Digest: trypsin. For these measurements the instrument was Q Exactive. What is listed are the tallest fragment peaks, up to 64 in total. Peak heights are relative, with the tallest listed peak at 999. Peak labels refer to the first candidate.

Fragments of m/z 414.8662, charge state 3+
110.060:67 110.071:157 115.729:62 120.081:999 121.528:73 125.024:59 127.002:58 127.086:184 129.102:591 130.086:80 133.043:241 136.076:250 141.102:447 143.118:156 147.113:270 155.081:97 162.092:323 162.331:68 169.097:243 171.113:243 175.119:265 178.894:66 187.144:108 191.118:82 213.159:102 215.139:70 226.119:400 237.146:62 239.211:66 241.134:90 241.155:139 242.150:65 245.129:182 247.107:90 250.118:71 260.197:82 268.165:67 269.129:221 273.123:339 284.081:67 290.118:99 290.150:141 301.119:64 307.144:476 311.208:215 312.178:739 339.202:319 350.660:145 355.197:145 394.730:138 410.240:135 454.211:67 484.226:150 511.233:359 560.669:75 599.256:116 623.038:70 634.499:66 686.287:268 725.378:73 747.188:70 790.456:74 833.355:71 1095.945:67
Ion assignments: 175.12 = y1 +R, 312.18 = y2 +H, 484.23 = y4 +GD, 599.26 = y5 +D, 686.29 = y6 +S, 833.36 = y7 +F, 169.10 = b2 +(+26.02)-AA, 226.12 = b3 +G, 339.20 = b4 +L, 410.24 = b5 +A, 141.10 = a2, 311.21 = a4, 242.15 = AGL internal, 110.07 = H immonium, 120.08 = F immonium
Best match: (+26.02)-AAGLAFSDGDHR (probable)
PTMs: an acetaldehyde adduct on the N-terminus
Monoisotopic mass: 1241.5789 Da
Matched intensity: 40%
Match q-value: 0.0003
Measured neutral mass: 1241.577 Da
Stretches of unproven order: A1-A2, G9-D10